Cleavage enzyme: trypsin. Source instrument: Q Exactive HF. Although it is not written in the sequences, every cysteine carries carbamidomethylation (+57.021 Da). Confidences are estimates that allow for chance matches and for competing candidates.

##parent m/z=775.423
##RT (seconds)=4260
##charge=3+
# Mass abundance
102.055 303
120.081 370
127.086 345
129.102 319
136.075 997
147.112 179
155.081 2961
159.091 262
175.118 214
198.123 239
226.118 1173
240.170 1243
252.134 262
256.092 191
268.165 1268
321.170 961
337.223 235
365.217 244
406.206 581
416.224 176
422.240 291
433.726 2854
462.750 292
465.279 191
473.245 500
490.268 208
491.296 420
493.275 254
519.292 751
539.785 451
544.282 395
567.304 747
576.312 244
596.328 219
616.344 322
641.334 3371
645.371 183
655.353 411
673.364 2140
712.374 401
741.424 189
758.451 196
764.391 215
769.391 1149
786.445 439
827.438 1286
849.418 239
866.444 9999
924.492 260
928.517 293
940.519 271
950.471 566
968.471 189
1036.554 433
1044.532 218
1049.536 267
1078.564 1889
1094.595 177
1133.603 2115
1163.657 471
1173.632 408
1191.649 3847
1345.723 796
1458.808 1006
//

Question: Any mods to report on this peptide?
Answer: None.

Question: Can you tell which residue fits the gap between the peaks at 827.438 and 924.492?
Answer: Between the peaks lies a gap of 97.054, matching proline (P), for which the residue mass is 97.053.

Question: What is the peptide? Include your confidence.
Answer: GPPGPPGLPGPPGLPGLPGAPAGPSGR [high, 95%]

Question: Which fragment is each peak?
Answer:
  175.118 y1 +R
  416.224 y4 +PSG
  473.245 y5 +G
  544.282 y6 +A
  641.334 y7 +P
  321.170 y7²⁺
  712.374 y8 +A
  769.391 y9 +G
  866.444 y10 +P
  433.726 y10²⁺
  490.268 y11²⁺ +L
  1036.554 y12 +G
  1133.603 y13 +P
  567.304 y13²⁺
  155.081 b2 +GP
  252.134 b3 +P
  406.206 b5 +GP
  673.364 b8 +PGL
  827.438 b10 +PG
  924.492 b11 +P
  1078.564 b13 +PG
  1191.649 b14 +L
  1345.723 b16 +PG
  1458.808 b17 +L
  849.418 y10-NH3
  655.353 b8-H2O
  1173.632 b14-H2O
  127.086 a2
  645.371 a8
  1163.657 a14
  226.118 internal-PGA
  268.165 internal-PGL
  365.217 internal-PPGL
  422.240 internal-PGLPG
  493.275 internal-PGLPGA
  519.292 internal-PGPPGL

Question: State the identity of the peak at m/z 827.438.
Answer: m/z 827.438: b10, the first 10 residues (GPPGPPGLPG), charge 1+.

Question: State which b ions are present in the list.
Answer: b2, b3, b5, b8, b10, b11, b13, b14, b16 and b17.